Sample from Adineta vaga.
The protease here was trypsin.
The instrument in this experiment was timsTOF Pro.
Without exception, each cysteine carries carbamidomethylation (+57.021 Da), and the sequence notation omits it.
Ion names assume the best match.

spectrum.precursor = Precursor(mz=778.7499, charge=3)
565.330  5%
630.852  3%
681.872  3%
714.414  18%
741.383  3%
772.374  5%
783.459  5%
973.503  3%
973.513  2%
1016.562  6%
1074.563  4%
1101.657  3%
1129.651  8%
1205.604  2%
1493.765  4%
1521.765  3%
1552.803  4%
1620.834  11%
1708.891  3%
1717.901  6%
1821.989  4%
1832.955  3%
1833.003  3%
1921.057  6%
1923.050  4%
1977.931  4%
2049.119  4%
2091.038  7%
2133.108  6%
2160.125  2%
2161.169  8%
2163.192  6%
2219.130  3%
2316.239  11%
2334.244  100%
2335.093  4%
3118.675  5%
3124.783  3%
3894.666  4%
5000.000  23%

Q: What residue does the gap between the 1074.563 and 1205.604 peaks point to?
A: Taking the difference yields 131.041, in agreement with methionine (M), residue mass 131.040.

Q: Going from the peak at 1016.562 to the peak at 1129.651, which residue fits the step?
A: The gap is 113.089, which matches leucine or isoleucine (L/I), residue mass 113.084.

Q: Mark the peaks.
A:
- 714.41: y6
- 973.51: y8 +CV
- 1074.56: y9 +T
- 1205.60: y10 +M
- 1552.80: y13 +PHL
- 1708.89: y14 +R
- 1821.99: y15 +L
- 1921.06: y16 +V
- 2049.12: y17 +Q
- 1016.56: b9
- 1129.65: b10 +L
- 565.33: b10++
- 630.85: b11++ +M
- 1521.77: b13 +TC
- 1620.83: b14 +V
- 1717.90: b15 +P
- 2160.13: b19
- 1101.66: a10
- 1493.77: a13
- 2334.24: precursor

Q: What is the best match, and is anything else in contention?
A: GDLQVLRPHLMTCVPTILDR (secure)

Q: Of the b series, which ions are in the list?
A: b9, b10, b11, b13, b14, b15 and b19.

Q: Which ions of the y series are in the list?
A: y6, y8, y9, y10, y13, y14, y15, y16 and y17.

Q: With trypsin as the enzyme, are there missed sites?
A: No.

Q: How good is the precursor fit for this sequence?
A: m/z (calc) = 778.7522; error = -3.0 ppm.